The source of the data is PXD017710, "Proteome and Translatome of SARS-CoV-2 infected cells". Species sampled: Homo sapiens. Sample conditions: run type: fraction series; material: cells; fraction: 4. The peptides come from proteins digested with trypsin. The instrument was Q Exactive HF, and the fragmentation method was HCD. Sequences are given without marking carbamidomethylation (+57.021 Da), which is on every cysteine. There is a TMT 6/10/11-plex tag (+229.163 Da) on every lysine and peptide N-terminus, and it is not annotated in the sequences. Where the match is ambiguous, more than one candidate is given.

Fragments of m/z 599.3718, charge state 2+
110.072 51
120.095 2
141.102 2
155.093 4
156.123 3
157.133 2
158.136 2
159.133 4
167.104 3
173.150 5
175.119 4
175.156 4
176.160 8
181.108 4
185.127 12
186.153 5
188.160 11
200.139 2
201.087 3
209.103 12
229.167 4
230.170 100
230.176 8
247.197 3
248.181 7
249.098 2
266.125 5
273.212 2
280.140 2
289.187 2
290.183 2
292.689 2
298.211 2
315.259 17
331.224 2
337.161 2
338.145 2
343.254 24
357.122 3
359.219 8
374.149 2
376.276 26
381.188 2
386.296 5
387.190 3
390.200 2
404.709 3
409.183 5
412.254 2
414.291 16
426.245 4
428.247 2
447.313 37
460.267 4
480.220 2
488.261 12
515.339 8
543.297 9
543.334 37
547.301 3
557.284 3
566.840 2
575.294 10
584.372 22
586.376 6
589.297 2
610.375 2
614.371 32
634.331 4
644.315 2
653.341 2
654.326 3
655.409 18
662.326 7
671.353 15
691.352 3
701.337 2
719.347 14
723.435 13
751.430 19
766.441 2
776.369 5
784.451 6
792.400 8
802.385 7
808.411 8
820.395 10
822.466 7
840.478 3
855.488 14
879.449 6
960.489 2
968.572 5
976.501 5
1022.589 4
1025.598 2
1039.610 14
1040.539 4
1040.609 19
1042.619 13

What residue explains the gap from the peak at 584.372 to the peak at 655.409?
The peaks are 71.037 apart, matching alanine (A) with residue mass 71.037.

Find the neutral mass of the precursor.
The m/z less the proton mass (1.00728), all multiplied by 2, is 1196.729 Da.

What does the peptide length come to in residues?
7 residues long.

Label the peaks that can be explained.
110.07 = Imm-H, 181.11 = int AH-CO, 201.09 = int AE, 209.10 = int AH, 230.17 = cleaved tag, 280.14 = int AHA, 315.26 = a1, 338.15 = int EAH, 343.25 = b1, 376.28 = y1, 386.30 = a2, 409.18 = int AEAH, 414.29 = b2, 428.25 = y6++, 447.31 = y2, 515.34 = a3, 543.33 = b3, 584.37 = y3, 586.38 = a4, 614.37 = b4, 655.41 = y4, 723.44 = a5, 751.43 = b5, 766.44 = y5-H2O, 784.45 = y5, 822.47 = b6, 855.49 = y6

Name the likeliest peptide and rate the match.
LAEAHAK
Estimated probability: 0.99

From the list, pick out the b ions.
b1, b2, b3, b4, b5 and b6.

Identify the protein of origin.
DNA replication licensing factor MCM4 (MCM4, P33991), residues 740 to 746.

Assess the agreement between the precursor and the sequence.
Referenced to the computed m/z of 599.3714, the error is +0.6 ppm.

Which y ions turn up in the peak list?
y1, y2, y3, y4, y5 and y6.